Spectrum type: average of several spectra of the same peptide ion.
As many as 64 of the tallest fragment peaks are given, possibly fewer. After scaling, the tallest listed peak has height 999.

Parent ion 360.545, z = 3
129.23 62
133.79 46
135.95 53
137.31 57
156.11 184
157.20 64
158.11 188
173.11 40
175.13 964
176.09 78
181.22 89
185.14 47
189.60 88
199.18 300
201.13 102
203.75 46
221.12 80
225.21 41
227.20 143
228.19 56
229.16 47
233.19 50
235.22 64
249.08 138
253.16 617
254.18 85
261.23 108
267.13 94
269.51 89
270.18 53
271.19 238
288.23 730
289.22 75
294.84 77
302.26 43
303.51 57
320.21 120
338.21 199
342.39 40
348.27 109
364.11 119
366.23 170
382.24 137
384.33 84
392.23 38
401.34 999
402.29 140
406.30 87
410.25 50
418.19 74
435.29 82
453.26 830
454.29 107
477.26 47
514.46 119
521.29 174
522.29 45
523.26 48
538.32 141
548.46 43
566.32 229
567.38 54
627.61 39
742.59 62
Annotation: 158.11 = y1-NH3, 173.11 = a2, 175.13 = y1, 201.13 = b2, 227.20 = b4^2, 271.19 = y2-NH3, 288.23 = y2, 320.21 = b3-H2O, 338.21 = b3, 384.33 = y3-NH3, 401.34 = y3, 402.29 = y3 iso1, 453.26 = b4 or b8^2, 514.46 = y4, 566.32 = b5, 567.38 = b5 iso1, 627.61 = y5, 742.59 = y6
Top candidate: AEHDLLLLR
How sure: very strong, 99%
Not ruled out: none
Mods: none | Molecular formula: C48H82N14O14 | Theoretical neutral mass: 1078.6135 Da | Share of listed intensity explained: 55% | Stretches of unproven order: A1-E2

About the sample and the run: Derived from Zea mays. The fragments were produced by HCD. Fragment masses are of low resolution, good to about 0.5 m/z.